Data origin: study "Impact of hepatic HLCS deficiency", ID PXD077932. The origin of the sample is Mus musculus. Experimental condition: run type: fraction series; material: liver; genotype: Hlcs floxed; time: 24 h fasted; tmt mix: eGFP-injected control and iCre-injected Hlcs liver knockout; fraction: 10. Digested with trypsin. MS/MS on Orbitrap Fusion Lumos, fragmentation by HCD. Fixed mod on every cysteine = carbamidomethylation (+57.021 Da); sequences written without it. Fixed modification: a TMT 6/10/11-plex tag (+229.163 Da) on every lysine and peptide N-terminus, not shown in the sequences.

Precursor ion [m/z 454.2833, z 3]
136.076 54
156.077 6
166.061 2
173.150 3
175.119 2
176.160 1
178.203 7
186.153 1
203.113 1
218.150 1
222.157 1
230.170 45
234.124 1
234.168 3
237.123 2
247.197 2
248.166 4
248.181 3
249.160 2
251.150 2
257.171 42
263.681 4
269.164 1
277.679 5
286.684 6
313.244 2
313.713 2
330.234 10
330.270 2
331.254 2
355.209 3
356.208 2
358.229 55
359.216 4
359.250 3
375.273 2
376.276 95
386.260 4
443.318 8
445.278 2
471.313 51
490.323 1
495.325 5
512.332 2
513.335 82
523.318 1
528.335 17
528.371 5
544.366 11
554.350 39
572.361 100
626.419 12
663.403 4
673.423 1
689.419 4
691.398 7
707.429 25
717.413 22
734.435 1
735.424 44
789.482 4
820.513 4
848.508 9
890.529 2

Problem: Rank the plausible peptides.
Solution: QLTYIHK
Reliability: near certain

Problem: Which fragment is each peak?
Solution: immonium Y 136.076; cleaved tag 230.170; IH internal 251.150; y2++ 257.171; y3++ 313.713; a1 330.234; b1 358.229; y1-NH3 359.250; y1 376.276; a2 443.318; b2 471.313; y2-H2O 495.325; y2 513.335; a3 544.366; b3-H2O 554.350; b3 572.361; y3 626.419; a4 707.429; b4-H2O 717.413; b4 735.424; y4 789.482; a5 820.513; b5 848.508; y5 890.529